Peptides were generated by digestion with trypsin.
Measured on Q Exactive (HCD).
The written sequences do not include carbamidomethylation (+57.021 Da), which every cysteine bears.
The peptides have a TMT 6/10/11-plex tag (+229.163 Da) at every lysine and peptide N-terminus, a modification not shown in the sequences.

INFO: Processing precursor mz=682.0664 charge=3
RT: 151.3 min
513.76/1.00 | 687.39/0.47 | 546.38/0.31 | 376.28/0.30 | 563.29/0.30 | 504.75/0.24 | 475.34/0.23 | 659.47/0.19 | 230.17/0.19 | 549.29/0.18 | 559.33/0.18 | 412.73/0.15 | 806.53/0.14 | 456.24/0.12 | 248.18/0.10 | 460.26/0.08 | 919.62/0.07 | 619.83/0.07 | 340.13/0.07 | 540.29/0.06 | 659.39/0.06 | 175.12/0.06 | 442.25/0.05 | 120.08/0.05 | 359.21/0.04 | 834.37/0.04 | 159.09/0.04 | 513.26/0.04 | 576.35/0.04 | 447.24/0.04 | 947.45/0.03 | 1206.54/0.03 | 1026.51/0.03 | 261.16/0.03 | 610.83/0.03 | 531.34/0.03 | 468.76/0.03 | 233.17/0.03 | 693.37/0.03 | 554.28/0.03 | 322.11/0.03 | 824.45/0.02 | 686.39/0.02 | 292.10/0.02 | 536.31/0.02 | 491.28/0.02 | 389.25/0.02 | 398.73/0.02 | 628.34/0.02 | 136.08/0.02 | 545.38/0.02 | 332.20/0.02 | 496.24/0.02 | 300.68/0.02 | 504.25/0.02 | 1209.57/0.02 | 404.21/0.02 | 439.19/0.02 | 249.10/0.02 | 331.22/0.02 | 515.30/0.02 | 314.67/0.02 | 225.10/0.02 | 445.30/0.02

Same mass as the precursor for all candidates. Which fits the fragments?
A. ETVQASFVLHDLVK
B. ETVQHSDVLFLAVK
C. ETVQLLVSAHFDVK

Best fit: B
Counting the matched b and y ions gives 6 for A, 18 for B and 6 for C.

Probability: 0.99
Explained peaks:
120.08,immonium F
225.10,HS internal
230.17,tag ion
233.17,LF-CO internal
261.16,LF internal
322.11,HSD-H2O internal
331.22,a1
332.20,FLA internal
340.13,HSD internal
359.21,b1
376.28,y1
404.21,b5-NH3++
412.73,b5++
439.19,HSDV internal
442.25,b2-H2O
447.24,b6-H2O++
456.24,b6++
460.26,b2
475.34,y2
504.75,b7-H2O++
513.76,b7++
531.34,a3
546.38,y3
554.28,b8-H2O++
559.33,b3
563.29,b8++
610.83,b9-H2O++
619.83,b9++
659.39,a4
659.47,y4
687.39,b4
693.37,b10++
806.53,y5
824.45,b5
919.62,y6
1026.51,b7